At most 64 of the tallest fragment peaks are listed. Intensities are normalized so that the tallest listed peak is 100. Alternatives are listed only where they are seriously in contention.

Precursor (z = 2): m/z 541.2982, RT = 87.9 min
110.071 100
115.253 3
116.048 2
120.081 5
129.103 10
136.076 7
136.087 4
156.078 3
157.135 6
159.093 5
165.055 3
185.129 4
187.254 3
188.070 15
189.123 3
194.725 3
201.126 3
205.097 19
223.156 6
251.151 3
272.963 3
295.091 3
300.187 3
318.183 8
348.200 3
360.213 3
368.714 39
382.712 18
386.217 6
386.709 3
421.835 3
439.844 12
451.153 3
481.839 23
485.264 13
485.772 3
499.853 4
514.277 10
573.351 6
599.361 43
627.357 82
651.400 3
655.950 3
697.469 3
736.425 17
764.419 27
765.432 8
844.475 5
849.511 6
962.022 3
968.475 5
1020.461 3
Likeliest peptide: ASARAGIHLW
Match confidence: 99%
Mods: none
Molecular formula: C49H76N16O12
Calculated monoisotopic mass: 1080.5829 Da
Precursor error: -0.9 ppm
Matched intensity: 59%
Precursor neutral mass: 1080.582 Da
Order taken from the database: A1-R4, A5-G6
Fragment matches:
mz,ion
110.071,immonium H
159.093,immonium W
205.097,y1
223.156,int(IH-CO)
251.151,int(IH)
318.183,y2
382.712,b8++
386.217,b4
514.277,b6
599.361,a7
627.357,b7
736.425,a8
764.419,b8

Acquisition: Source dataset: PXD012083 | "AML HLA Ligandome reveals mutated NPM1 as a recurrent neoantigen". This sample is of Homo sapiens origin. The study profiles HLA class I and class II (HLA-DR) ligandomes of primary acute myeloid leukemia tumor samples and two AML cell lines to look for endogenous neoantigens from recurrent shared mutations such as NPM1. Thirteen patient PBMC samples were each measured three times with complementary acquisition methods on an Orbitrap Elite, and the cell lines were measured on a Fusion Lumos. The sample: material: peripheral blood mononuclear cells; clinical group: acute myeloid leukemia; extract: HLA-bound peptides (immunoprecipitation). Digestion enzyme: none used. Fragmentation used: HCD.